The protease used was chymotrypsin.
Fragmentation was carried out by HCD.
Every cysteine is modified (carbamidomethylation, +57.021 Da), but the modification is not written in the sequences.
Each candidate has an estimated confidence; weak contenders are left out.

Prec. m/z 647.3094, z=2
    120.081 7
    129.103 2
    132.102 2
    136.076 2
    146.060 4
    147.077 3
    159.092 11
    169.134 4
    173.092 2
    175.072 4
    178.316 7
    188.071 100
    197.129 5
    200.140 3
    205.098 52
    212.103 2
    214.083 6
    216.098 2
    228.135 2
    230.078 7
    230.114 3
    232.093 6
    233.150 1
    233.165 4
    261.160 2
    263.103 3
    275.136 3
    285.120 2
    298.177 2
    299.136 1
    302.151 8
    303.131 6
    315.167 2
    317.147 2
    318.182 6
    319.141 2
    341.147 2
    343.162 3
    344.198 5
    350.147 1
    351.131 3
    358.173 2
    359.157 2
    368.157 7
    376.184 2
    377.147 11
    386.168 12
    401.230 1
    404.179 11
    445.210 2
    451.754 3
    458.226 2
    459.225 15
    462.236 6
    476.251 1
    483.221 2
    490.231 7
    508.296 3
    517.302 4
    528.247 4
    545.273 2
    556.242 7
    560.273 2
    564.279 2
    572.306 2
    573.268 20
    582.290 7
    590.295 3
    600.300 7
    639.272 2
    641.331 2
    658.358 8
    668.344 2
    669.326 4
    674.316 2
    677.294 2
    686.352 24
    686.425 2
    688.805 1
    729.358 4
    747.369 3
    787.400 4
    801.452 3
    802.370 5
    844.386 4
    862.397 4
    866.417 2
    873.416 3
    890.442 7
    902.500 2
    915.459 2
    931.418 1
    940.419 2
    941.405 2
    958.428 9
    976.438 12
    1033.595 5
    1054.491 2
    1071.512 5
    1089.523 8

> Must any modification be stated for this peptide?
No, nothing to report.

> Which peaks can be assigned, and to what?
120.081,imm(F)
147.077,a2+
159.092,imm(W)
175.072,b2+
205.098,y1+
212.103,GAT-H2O internal
214.083,b3-H2O+
216.098,SGA internal
230.114,GAT internal
232.093,b3+
275.136,a4+
285.120,b4-H2O+
298.177,TPV internal
303.131,b4+
317.147,SGAT internal
318.182,y2+
343.162,DNI internal
344.198,PVF internal
376.184,a5+
377.147,FDN internal
386.168,b5-H2O+
404.179,b5+
459.225,PVFD internal
483.221,b6-H2O+
490.231,FDNI internal
572.306,a7+
573.268,PVFDN internal
582.290,b7-H2O+
600.300,b7+
677.294,y5-NH3+
686.352,PVFDNI internal
729.358,b8-H2O+
747.369,b8+
844.386,b9-H2O+
862.397,b9+
873.416,y7-NH3+
890.442,y7+
958.428,b10-H2O+
976.438,b10+
1071.512,b11-H2O+
1089.523,b11+

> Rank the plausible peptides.
SSGATPVFDNIW, 0.99

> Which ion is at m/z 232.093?
m/z 232.093 is labelled b3+, which refers to the first 3 residues (SSG), charge 1+.

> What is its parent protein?
Pepsin A-4 (PGA4, P0DJD7), residues 192 to 203 (other genes whose proteins hold it: 2).

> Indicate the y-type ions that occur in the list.
y1, y2 and y7.

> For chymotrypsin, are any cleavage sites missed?
1; cleavage was missed after F8.